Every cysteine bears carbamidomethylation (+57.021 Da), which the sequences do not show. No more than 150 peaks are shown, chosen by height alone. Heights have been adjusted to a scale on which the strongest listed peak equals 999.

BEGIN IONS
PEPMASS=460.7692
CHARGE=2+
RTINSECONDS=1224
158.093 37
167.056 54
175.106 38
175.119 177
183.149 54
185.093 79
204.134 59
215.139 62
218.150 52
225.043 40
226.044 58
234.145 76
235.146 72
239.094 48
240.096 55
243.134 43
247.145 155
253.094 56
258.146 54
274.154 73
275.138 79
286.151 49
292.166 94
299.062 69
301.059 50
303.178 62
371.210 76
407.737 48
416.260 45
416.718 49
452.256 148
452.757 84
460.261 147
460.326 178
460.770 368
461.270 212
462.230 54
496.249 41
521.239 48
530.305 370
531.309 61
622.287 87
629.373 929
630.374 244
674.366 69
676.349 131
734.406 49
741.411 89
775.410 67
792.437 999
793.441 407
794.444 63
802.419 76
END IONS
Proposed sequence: KYVNIQR
ID confidence: 99%
Monoisotopic mass: 919.5240 Da | Precursor error: -0.1 ppm | Matched intensity: 66% | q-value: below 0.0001 | Organism: Aquifex aeolicus
Assignments:
158.093,y1-NH3
175.119,y1
274.154,b2-H2O
275.138,b2-NH3
286.151,y2-NH3
292.166,b2
303.178,y2
416.260,y3
452.256,precursor-NH3++
452.757,precursor-NH3++ isotope
460.770,precursor++
461.270,precursor++ isotope
530.305,y4
531.309,y4 isotope
629.373,y5
630.374,y5 isotope
775.410,y6-NH3
792.437,y6
793.441,y6 isotope
794.444,y6 2nd isotope

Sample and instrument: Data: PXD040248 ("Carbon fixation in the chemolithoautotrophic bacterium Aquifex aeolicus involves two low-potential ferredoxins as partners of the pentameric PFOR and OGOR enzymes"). Sample source (organism): Aquifex aeolicus. Sample details: strain: VF5; material: cells; medium: SME mineral medium with H2/CO2 and thiosulfate; time: late exponential phase; extract: soluble fraction. The proteins had been digested by trypsin. Fragment spectra were generated by HCD and measured on Q Exactive.